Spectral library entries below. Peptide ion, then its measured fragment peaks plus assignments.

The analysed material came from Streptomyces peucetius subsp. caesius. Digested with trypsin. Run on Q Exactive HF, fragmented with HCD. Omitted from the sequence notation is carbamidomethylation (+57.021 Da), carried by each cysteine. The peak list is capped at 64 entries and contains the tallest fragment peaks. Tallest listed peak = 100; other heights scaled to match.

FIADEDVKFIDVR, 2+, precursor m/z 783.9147
110.072 3
115.087 2
120.081 36 immonium F
120.091 2
129.102 10
136.076 5
141.066 2
142.098 3
143.118 2
147.113 2
158.093 3 y1-NH3
159.076 2 internal AD-CO
169.097 2
173.129 5
175.119 18 y1
183.149 6
185.129 2 internal IA
187.072 5 internal AD
187.107 2
201.123 3
211.145 2
212.104 2
224.592 3
226.120 1
226.154 4
233.165 48 a2
233.192 2
239.150 2
245.076 4 internal DE
257.161 4 y2-NH3
261.160 17 b2
274.188 100 y2
301.504 2
316.114 2 internal ADE
325.224 2
326.171 3
332.197 3 b3
360.105 4 internal DED
389.213 4 y3
431.141 6 internal ADED
447.222 2 b4
502.300 3 y4
504.283 3 internal KFID
530.208 3
607.346 4
649.368 13 y5
653.832 4 y11 2+
654.334 4 y11 2+ isotope
691.293 2 b6
777.466 12 y6
805.374 2
811.465 2
876.535 9 y7
935.496 3
991.557 8 y8
1033.485 3
1036.545 3
1120.605 6 y9
1146.575 2
1235.625 8 y10
1288.663 2 y11-H2O
1289.646 2 y11-NH3
1293.633 4 b11
1306.666 21 y11
Probability: 99%